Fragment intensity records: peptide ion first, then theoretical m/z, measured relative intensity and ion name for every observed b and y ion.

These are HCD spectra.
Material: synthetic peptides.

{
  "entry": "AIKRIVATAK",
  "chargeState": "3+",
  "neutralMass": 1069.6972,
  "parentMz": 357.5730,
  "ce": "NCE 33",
  "mz_values": [147.113, 185.128, 218.150, 235.166, 319.198, 379.748, 390.235, 427.285, 443.795, 469.325, 489.303, 500.337, 602.387, 681.477, 752.514, 758.488, 853.562],
  "intensity_values": [92, 15, 55, 7, 19, 11, 27, 5, 100, 8, 11, 29, 8, 13, 13, 22, 13],
  "ion": ["y1", "b2", "y2", "b4^2", "y3", "y7^2", "y4", "b8^2", "y8^2", "b4", "y5", "y9^2", "y6", "b6", "b7", "y7", "b8"]
}

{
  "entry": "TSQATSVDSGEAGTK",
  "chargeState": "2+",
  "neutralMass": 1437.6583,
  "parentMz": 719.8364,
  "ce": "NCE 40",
  "mz_values": [147.113, 189.087, 248.160, 305.182, 317.146, 376.219, 388.183, 505.262, 562.283, 649.315, 764.342, 863.411, 950.443, 1051.490, 1122.527],
  "intensity_values": [26, 27, 21, 57, 28, 97, 31, 15, 38, 100, 96, 47, 75, 69, 50],
  "ion": ["y1", "b2", "y2", "y3", "b3", "y4", "b4", "y5", "y6", "y7", "y8", "y9", "y10", "y11", "y12"]
}

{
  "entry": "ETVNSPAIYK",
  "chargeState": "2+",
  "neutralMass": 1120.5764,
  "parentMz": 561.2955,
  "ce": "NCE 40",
  "mz_values": [147.113, 231.098, 296.179, 310.176, 423.260, 494.297, 591.350, 678.382, 792.425, 891.493],
  "intensity_values": [49, 25, 3, 100, 34, 15, 74, 42, 43, 13],
  "ion": ["y1", "b2", "y5^2", "y2", "y3", "y4", "y5", "y6", "y7", "y8"]
}

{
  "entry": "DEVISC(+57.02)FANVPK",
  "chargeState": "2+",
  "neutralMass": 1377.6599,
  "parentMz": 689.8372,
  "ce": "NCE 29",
  "mz_values": [147.113, 244.166, 245.077, 343.234, 344.145, 418.210, 457.277, 461.726, 518.268, 528.314, 544.261, 567.802, 675.382, 835.413, 922.445, 1035.529, 1134.598, 1135.509],
  "intensity_values": [11, 48, 100, 6, 70, 2, 3, 2, 3, 8, 3, 2, 10, 18, 69, 37, 7, 5],
  "ion": ["y1", "y2", "b2", "y3", "b3", "y7^2", "y4", "y8^2", "y9^2", "y5", "b5", "y10^2", "y6", "y7", "y8", "y9", "y10", "b10"]
}

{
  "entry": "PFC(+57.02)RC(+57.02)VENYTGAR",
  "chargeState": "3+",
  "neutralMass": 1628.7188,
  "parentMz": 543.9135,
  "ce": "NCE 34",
  "mz_values": [175.119, 245.128, 303.178, 361.149, 404.225, 475.205, 532.226, 567.289, 613.291, 681.331, 693.306, 766.840, 810.374],
  "intensity_values": [44, 11, 17, 19, 34, 20, 16, 24, 11, 31, 62, 100, 14],
  "ion": ["y1", "b2", "y3", "b5^2", "y4", "b7^2", "b8^2", "y5", "y10^2", "y6", "y11^2", "y12^2", "y7"]
}

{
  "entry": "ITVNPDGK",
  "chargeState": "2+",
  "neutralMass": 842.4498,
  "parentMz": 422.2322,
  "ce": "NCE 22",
  "mz_values": [147.113, 204.134, 215.139, 314.207, 315.166, 319.161, 365.690, 416.214, 428.250, 530.257, 629.325, 640.330, 730.373],
  "intensity_values": [1, 10, 47, 1, 5, 1, 4, 24, 5, 28, 100, 3, 65],
  "ion": ["y1", "y2", "b2", "b3", "y6^2", "y3", "y7^2", "y4", "b4", "y5", "y6", "b6", "y7"]
}

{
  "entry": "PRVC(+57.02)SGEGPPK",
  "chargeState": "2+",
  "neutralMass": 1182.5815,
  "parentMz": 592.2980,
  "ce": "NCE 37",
  "mz_values": [147.113, 244.166, 254.161, 341.218, 393.682, 398.240, 422.193, 470.719, 513.260, 600.292, 657.314, 671.336, 786.356, 843.378, 930.435, 940.431],
  "intensity_values": [3, 20, 8, 22, 7, 23, 17, 5, 5, 5, 8, 3, 21, 100, 6, 5],
  "ion": ["y1", "y2", "b2", "y3", "b7^2", "y4", "b8^2", "b9^2", "b4", "b5", "b6", "y7", "b7", "b8", "y9", "b9"]
}